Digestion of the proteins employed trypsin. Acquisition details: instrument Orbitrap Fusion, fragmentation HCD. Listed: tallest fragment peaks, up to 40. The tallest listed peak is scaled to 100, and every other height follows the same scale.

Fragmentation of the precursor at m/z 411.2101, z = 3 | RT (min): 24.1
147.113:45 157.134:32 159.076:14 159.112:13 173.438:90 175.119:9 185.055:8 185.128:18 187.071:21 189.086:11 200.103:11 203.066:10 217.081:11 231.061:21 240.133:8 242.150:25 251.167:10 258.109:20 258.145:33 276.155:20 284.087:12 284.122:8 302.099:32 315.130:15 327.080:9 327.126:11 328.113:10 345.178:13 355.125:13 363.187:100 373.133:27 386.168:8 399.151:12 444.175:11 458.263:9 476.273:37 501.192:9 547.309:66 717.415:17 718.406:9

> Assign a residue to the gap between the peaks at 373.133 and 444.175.
The spacing comes out at 71.042. That corresponds to alanine (A), residue mass 71.037.

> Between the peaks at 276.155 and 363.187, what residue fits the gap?
Observed 87.032, residue mass 87.032, matched to serine (S).

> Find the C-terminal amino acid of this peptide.
Lysine, symbol K.

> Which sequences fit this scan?
* AADDAAGLAISEK [99%]

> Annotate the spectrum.
363.187: y3, 547.309: y5, 147.113: y1, 476.273: y4, 258.145: y2-H2O, 302.099: internal-ADD, 157.134: internal-LA-CO, 373.133: b4, 242.150: internal-AGL, 187.071: internal-AD, 231.061: internal-DD, 276.155: y2, 258.109: b3, 185.128: internal-LA, 717.415: y7, 315.130: internal-DAAG, 159.076: internal-AD-CO, 345.178: y3-H2O, 355.125: b4-H2O, 189.086: internal-SE-CO, 444.175: b5, 217.081: internal-SE, 200.103: internal-AAG, 203.066: internal-DD-CO, 458.263: y4-H2O